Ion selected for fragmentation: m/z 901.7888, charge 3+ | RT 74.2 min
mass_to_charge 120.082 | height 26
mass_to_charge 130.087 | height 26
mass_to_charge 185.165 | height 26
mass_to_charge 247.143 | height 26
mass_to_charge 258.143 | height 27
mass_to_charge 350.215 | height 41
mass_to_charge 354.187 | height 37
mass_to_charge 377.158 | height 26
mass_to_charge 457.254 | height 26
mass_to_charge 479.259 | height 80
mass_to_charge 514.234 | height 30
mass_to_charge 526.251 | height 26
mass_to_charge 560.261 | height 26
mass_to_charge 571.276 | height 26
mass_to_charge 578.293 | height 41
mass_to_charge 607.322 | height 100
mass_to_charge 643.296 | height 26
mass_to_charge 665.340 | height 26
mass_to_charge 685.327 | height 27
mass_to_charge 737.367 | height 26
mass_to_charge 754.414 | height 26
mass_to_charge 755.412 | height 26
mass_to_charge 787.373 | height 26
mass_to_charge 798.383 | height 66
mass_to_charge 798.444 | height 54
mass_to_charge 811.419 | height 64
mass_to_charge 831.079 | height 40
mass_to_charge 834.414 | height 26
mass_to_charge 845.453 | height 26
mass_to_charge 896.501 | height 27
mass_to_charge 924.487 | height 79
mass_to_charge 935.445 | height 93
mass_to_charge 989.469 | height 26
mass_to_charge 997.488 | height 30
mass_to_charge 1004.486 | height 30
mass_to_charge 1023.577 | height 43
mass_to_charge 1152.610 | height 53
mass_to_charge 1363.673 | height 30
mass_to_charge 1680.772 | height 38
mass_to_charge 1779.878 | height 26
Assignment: VIHEQFGIVEGLMTTIHSYTATQK 0.90
Modifications: none
Formula: C121H191N31O37S
Theoretical neutral mass: 2702.3738 Da
Bond coverage: 9 of 23
Source protein: Glyceraldehyde-3-phosphate dehydrogenase (GAPDHS, H2QG30)
Organism: Pan troglodytes
Observed mass: 2702.345 Da
Labelled peaks:
935.445  y8+
1779.878  y16+
831.079  y22+++
350.215  b3+
479.259  b4+
607.322  b5+
811.419  b7+
924.487  b8+
1023.577  b9+
1152.610  b10+
130.087  y1-NH3+
258.143  y2-NH3+
1363.673  y12-H2O+
737.367  b6-NH3+
185.165  a2+
896.501  a8+
120.082  imm(F)

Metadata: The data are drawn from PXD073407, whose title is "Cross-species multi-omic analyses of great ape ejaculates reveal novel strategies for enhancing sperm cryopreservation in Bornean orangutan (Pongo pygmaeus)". The study covers Pan troglodytes and Pongo pygmaeus. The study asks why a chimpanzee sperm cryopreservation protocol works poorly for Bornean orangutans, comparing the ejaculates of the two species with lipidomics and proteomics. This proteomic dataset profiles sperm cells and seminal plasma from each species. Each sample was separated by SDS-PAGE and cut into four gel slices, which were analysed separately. Sample conditions: material: sperm cells. Protein cleavage by trypsin. Spectra were acquired on Orbitrap Fusion.